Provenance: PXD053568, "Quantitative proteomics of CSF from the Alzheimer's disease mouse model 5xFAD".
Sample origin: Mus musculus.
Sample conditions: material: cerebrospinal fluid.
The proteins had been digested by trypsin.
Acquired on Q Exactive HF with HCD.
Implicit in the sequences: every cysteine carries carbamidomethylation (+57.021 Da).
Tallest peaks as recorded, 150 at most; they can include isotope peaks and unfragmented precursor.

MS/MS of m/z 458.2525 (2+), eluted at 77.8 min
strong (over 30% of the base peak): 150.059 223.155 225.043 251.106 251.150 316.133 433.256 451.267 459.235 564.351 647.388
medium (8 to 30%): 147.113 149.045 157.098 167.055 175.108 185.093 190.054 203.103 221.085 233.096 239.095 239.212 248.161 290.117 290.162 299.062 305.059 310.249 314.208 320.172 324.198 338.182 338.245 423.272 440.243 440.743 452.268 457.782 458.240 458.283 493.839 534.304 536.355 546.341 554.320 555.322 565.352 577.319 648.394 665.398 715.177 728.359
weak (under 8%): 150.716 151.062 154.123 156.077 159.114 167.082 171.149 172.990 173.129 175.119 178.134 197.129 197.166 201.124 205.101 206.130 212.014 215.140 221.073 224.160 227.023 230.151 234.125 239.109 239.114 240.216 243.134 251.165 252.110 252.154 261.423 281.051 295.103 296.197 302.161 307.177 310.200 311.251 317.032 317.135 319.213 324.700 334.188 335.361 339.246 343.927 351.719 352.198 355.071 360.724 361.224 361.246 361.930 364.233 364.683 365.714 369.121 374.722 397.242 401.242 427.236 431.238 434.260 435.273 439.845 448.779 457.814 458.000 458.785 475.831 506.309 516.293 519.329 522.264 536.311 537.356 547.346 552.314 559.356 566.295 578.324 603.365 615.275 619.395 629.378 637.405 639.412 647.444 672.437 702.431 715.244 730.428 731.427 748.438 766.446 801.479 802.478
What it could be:
1. HLSLLTTM, probability 0.99
Mods: none; Monoisotopic mass: 914.4895 Da; Matched intensity: 47%; Protein match: Vitamin D-binding protein (Gc, P21614); Protein positions: 208-215; Organism: Mus musculus; Precursor neutral mass: 914.490 Da; Peptide ends: one end was not made by the enzyme
Fragment matches:
150.059  y1
151.062  y1 M+1
173.129  int(LS-CO)
175.108  int(TT-CO)
185.093  int(TT-H2O)
197.129  int(LT-H2O)
201.124  int(LS)
203.103  int(TT)
215.140  int(LT)
223.155  a2
224.160  a2 M+1
233.096  y2-H2O
251.106  y2
251.150  b2
252.110  y2 M+1
252.154  b2 M+1
296.197  int(LSL-H2O)
314.208  int(LSL)
320.172  b3-H2O
324.198  b6-H2O 2+
324.700  b6-H2O 2+ M+1
338.182  b3
374.722  b7-H2O 2+
423.272  a4
433.256  b4-H2O
434.260  b4-H2O M+1
451.267  b4
452.268  b4 M+1
536.355  a5
537.356  a5 M+1
546.341  b5-H2O
547.346  b5-H2O M+1
564.351  b5
565.352  b5 M+1
637.405  a6
647.388  b6-H2O
648.394  b6-H2O M+1
665.398  b6
748.438  b7-H2O
766.446  b7